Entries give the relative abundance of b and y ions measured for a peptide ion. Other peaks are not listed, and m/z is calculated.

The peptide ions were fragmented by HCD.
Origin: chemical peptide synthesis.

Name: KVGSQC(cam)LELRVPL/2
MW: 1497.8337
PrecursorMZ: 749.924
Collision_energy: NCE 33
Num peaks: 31
132.102 3 y1
228.171 25 b2
229.155 100 y2
285.192 11 b3
328.223 9 y3
372.224 4 b4
387.202 1 b7(2+)
484.324 26 y4
500.283 5 b5
500.286 5 y8(2+)
508.266 3 b9(2+)
564.316 2 y9(2+)
586.316 44 b10(2+)
597.408 48 y5
635.850 15 b11(2+)
636.342 17 y11(2+)
660.313 3 b6
684.377 4 b12(2+)
685.877 1 y12(2+)
726.451 26 y6
773.397 6 b7
839.535 18 y7
902.440 8 b8
999.566 30 y8
1015.524 9 b9
1127.624 13 y9
1171.625 4 b10
1214.656 10 y10
1270.694 2 b11
1271.678 67 y11
1370.746 13 y12

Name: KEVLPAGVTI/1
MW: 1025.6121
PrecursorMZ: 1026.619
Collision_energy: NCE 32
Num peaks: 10
233.150 11 y2
258.145 19 b2
357.213 12 b3
470.297 35 b4
557.329 100 y6
567.350 5 b5
638.387 12 b6
670.413 10 y7
695.409 6 b7
794.477 15 b8

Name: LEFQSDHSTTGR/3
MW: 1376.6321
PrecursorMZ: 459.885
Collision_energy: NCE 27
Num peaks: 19
175.119 1 y1
232.140 1 y2
243.134 23 b2
329.667 3 y6(2+)
333.188 1 y3
387.180 2 y7(2+)
390.202 1 b3
429.193 1 b7(2+)
430.696 12 y8(2+)
434.236 3 y4
494.726 9 y9(2+)
521.268 8 y5
568.260 100 y10(2+)
573.757 1 b10(2+)
632.781 35 y11(2+)
658.327 6 y6
773.354 3 y7
860.386 14 y8
988.444 2 y9

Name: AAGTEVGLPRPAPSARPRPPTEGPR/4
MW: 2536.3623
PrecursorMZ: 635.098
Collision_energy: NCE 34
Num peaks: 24
143.081 32 b2
175.119 12 y1
200.103 10 b3
272.172 3 y2
301.151 4 b4
329.193 19 y3
377.198 3 y7(2+)
503.775 3 y9(2+)
529.290 3 y15(3+)
586.283 4 b7
613.675 9 y17(3+)
617.344 44 y11(2+)
651.369 7 y18(3+)
670.377 29 y19(3+)
703.399 28 y20(3+)
746.414 44 y21(3+)
753.389 7 y7
756.073 5 b23(3+)
766.421 7 b16(2+)
780.096 28 y22(3+)
788.424 20 b24(3+)
793.432 46 y15(2+)
799.103 100 y23(3+)
822.782 23 y24(3+)

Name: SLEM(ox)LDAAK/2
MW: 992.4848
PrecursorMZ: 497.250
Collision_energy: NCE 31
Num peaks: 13
147.113 32 y1
201.123 59 b2
218.150 8 y2
289.187 10 y3
330.166 13 b3
397.192 16 y7(2+)
404.214 19 y4
453.734 15 y8(2+)
477.201 7 b4
517.298 20 y5
664.333 33 y6
776.349 10 b7
793.376 100 y7

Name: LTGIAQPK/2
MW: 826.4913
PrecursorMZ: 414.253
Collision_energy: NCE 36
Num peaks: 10
147.113 10 y1
215.139 10 b2
244.166 100 y2
272.160 15 b3
278.676 1 y5(2+)
372.224 3 y3
443.261 20 y4
556.345 5 y5
613.367 26 y6
714.414 12 y7